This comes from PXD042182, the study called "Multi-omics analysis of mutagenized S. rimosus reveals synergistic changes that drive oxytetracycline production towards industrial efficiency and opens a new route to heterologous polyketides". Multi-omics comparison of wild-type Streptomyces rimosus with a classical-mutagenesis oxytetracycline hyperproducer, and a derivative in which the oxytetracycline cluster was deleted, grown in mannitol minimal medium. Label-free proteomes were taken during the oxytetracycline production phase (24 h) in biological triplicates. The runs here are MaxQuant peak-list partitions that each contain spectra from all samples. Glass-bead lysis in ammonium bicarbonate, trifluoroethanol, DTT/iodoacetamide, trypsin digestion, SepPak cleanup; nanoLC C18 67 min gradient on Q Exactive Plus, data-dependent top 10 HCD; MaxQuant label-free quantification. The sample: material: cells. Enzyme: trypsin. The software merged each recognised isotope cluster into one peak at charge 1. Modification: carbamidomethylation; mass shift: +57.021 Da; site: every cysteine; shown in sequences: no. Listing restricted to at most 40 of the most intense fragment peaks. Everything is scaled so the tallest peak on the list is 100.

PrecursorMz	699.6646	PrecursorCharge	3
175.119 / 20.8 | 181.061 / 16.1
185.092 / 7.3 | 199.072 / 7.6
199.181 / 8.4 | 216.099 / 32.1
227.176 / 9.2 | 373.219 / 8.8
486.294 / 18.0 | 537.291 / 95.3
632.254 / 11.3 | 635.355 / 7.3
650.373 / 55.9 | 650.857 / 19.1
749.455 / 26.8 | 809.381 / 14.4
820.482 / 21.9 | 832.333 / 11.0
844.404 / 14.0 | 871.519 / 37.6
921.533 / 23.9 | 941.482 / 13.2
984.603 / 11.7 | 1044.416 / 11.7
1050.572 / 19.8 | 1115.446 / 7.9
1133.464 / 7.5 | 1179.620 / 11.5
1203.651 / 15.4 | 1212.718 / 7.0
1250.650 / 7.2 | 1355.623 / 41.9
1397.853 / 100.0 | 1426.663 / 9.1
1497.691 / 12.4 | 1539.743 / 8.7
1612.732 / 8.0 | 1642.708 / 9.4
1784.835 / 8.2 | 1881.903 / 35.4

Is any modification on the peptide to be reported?
No, nothing to report.

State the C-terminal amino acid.
Arginine, written R.

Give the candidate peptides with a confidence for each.
SQPSSASSDAEETAVLPQHR (near certain, 99%)

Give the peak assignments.
537.291 [y4] | 650.373 [y5] | 1881.903 [y18] | 216.099 [b2] | 921.533 [y8] | 820.482 [y7] | 175.119 [y1] | 1050.572 [y9] | 1179.620 [y10] | 1539.743 [y14] | 1784.835 [y17] | 199.072 [b2-NH3] | 185.092 [internal PS] | 1250.650 [y11]

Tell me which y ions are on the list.
y1, y4, y5, y7, y8, y9, y10, y11, y14, y17 and y18.

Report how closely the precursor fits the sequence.
Since the calculated m/z is 699.6663, the error works out to -2.4 ppm.